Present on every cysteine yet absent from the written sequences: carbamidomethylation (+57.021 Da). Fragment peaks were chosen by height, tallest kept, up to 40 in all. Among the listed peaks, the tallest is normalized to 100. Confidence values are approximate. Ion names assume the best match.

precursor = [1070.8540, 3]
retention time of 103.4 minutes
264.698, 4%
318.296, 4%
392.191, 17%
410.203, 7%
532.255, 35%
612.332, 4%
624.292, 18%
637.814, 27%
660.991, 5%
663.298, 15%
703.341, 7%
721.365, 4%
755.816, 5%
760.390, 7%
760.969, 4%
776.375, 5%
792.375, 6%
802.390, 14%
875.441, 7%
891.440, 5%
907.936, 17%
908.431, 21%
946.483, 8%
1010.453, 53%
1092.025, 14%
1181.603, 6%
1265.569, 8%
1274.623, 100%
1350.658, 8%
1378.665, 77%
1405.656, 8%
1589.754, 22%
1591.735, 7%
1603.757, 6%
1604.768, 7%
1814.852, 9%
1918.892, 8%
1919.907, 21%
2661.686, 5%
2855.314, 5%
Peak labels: y4 (532.26), y5 +M (663.30), y6 +L (776.38), y7 +V (875.44), y8 +A (946.48), y12 (1274.62), y12(2+) (637.81), y13 +M (1405.66), y13(2+) (703.34), y15 +PT (1603.76), y15(2+) (802.39), y17 +PN (1814.85), y17(2+) (907.94), y21(2+) (1092.03), y26(2+) (1350.66), b5-NH3 (624.29), b7-NH3 (792.38), b9-NH3 (1010.45), b12-NH3 (1265.57), b13-NH3 (1378.67), b15-NH3 (1589.75), b18-NH3 (1918.89), internal PNPT (410.20), y17(2+) 13C (908.43), y15 13C (1604.77), b18-NH3 13C (1919.91)
Peptide: QRQPMPASMPGTLPNPTMPGSSAVLMPMER with an M+1 precursor (strong, 90%)
Modifications: none | Formula: C135H225N39O41S5 | Monoisotopic mass: 3208.5324 Da | Intensity explained: 87% | Bonds covered: 11 of 29 | From protein: Cyclic AMP-responsive element-binding protein 5 (CREB5, Q02930) | Position in protein: 171-200 | Order not fixed by the main ion series: Q1-P4, M5-M9, P10-L13, P14-N15, P16-T17, P19-S22, P27-R30

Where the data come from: The material is from Homo sapiens. Recorded for this sample: strain: U2OS; extract: His10-SUMO-2 conjugate purification (denaturing). The protein sample was treated with trypsin for digestion. Fragmentation = HCD.